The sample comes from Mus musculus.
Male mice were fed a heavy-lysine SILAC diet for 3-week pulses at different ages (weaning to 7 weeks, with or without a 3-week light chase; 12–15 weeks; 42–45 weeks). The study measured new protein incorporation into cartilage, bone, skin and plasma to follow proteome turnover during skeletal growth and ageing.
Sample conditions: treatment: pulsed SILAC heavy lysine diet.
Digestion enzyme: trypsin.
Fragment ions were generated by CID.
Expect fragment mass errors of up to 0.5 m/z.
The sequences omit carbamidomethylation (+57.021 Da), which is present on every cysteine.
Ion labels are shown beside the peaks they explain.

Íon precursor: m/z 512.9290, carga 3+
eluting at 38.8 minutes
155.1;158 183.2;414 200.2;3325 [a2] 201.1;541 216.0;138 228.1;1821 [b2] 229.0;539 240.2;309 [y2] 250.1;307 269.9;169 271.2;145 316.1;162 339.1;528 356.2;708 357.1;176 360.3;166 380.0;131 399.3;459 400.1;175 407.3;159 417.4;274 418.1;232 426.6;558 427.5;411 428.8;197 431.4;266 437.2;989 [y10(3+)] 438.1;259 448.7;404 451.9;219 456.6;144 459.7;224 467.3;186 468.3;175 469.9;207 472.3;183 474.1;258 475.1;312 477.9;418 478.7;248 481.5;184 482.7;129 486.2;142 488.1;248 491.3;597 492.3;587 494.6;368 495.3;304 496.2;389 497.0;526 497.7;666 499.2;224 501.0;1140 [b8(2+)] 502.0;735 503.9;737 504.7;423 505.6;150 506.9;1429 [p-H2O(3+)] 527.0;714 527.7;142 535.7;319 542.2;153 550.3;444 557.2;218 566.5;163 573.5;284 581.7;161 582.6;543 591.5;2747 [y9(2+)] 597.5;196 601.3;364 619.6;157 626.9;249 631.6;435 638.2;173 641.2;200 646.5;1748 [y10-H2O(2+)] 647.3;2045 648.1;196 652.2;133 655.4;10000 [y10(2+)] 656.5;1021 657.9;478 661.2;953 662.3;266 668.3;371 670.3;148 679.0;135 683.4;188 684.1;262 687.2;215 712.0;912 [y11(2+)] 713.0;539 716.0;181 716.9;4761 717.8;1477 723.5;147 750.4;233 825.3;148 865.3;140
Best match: NLQEAEEWYK(+6)SK(+6) (99%)
Mods: a heavy SILAC label on K10 and a heavy SILAC label on K12
Elemental formula: C56[13C]12H101N17O23
Calculated mass: 1535.7659 Da
Precursor mass error: -0.5 ppm
Share of listed intensity explained: 41%
Cleavages seen: 5 of 11
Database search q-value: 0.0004
Precursor neutral mass: 1535.765 Da
Residues whose order the peaks leave open: E4-W8, Y9-K10, S11-K12